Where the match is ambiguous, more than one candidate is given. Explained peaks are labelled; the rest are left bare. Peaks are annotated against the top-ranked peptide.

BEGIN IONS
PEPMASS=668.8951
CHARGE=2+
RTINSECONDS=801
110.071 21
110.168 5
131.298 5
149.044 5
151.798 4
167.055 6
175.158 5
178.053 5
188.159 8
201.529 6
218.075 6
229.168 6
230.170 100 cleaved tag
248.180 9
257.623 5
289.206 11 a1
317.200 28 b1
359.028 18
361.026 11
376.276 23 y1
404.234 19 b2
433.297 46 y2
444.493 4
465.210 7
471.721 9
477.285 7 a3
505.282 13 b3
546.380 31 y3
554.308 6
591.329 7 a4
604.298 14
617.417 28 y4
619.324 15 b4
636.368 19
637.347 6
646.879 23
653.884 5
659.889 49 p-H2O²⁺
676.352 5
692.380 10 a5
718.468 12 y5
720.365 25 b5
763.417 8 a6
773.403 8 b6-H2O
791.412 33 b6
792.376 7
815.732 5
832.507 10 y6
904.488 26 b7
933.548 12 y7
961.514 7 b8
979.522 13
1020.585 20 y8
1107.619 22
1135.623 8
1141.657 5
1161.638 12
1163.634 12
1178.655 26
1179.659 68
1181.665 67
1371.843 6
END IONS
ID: [+229.1629]-SSTNTALGK[+229.1629] (confidence 99%)
Molecular formula: C51[13C]8H103N13[15N]2O19; Calculated mass: 1335.7764 Da; Error: -0.5 ppm; Share of listed intensity explained: 54%; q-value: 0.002; Taxon: Gallus gallus; Observed mass: 1335.776 Da; Order taken from the database: none

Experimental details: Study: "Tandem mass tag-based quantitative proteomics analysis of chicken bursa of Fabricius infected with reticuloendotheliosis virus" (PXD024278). Organism of origin: Gallus gallus. Sample details: strain: specific-pathogen-free chicken; material: bursa of Fabricius; fraction: 8. Cleaved with trypsin. Instrument and fragmentation method: Q Exactive Plus, HCD.